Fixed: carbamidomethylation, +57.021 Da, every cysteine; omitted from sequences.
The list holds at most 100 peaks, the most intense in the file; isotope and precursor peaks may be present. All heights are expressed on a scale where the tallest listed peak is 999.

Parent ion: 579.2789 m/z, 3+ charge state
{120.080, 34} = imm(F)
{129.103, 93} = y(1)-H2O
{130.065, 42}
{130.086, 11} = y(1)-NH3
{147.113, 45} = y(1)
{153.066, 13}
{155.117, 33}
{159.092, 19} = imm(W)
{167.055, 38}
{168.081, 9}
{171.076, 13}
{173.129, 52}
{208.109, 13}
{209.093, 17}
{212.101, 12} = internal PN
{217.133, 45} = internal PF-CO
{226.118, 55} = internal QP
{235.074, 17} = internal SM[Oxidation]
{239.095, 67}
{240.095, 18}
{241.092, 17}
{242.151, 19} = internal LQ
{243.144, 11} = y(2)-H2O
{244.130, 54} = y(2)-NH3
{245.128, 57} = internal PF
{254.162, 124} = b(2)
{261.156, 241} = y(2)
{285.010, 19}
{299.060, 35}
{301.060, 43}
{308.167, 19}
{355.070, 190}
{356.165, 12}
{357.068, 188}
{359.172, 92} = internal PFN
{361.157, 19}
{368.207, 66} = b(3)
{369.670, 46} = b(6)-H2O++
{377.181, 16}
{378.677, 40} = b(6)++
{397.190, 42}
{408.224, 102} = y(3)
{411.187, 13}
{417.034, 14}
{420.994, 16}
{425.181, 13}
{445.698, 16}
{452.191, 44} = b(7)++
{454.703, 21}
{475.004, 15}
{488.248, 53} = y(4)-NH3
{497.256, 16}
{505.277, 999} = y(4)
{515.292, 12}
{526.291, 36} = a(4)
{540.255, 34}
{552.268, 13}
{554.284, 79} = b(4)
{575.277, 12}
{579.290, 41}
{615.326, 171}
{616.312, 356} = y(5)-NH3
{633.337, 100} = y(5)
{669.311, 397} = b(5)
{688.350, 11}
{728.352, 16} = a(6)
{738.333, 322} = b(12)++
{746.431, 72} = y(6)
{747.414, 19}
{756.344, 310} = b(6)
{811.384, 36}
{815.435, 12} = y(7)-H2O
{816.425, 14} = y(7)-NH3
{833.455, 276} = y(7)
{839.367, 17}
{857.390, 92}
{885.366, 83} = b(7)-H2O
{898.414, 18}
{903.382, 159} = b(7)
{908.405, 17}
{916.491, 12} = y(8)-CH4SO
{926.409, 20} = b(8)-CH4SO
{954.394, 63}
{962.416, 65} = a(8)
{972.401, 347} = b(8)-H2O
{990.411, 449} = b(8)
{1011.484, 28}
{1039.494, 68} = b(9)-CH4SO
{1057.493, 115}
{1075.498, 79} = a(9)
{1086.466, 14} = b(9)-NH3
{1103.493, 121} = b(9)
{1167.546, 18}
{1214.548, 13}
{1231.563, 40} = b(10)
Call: RPNWDSM[Oxidation]SLQPFNK, probability 0.99
Modified residues: oxidation on M7
Molecular formula: C76H114N22O23S
Monoisotopic mass: 1734.8148 Da
Precursor error: +0.0 ppm
Matched intensity: 76%
Cleavages seen: 12 of 13
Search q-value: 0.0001
Order not shown by the fragments: R1-P2

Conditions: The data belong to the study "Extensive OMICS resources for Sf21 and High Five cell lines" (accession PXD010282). The study covers Spodoptera frugiperda and Trichoplusia ni. Sample conditions: strain: High Five; material: cells; extract: tryptic peptides, high pH reversed-phase prefractionated; method: MaxQuant Andromeda peak list, HCD FTMS. Protein cleavage by trypsin. Where isotope peaks gave a fragment's charge, it was converted to its singly charged m/z.